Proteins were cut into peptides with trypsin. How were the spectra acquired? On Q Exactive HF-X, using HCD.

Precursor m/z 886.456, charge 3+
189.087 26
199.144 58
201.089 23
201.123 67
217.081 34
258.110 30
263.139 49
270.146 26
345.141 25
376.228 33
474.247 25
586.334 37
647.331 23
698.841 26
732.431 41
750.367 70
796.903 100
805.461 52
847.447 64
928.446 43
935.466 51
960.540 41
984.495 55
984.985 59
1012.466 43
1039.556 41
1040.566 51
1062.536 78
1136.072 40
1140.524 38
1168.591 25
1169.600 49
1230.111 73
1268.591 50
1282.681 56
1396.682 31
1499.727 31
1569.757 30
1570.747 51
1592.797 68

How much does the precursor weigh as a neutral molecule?
First m/z − 1.00728, then × 3: 2656.346 Da.

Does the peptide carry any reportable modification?
No reportable modification.

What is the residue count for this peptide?
The peptide is 22 residues long.

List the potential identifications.
VVSTFGVIFDPVKQQFDWNQFR 99%

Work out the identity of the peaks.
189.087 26 internal ST
199.144 58 b2
201.089 23 unknown
201.123 67 unknown
217.081 34 unknown
258.110 30 unknown
263.139 49 unknown
270.146 26 unknown
345.141 25 unknown
376.228 33 unknown
474.247 25 unknown
586.334 37 unknown
647.331 23 unknown
698.841 26 y10^2
732.431 41 unknown
750.367 70 y5
796.903 100 y12^2
805.461 52 unknown
847.447 64 unknown
928.446 43 unknown
935.466 51 unknown
960.540 41 unknown
984.495 55 y15^2
984.985 59 unknown
1012.466 43 y7
1039.556 41 unknown
1040.566 51 unknown
1062.536 78 y17^2
1136.072 40 y18^2
1140.524 38 y8
1168.591 25 b20^2
1169.600 49 unknown
1230.111 73 y20^2
1268.591 50 y9
1282.681 56 unknown
1396.682 31 y10
1499.727 31 unknown
1569.757 30 unknown
1570.747 51 unknown
1592.797 68 y12

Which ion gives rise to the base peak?
At m/z 796.903 the ion is y12^2, which denotes the last 12 residues (PVKQQFDWNQFR), charge 2+.

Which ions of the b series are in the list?
b2 and b20.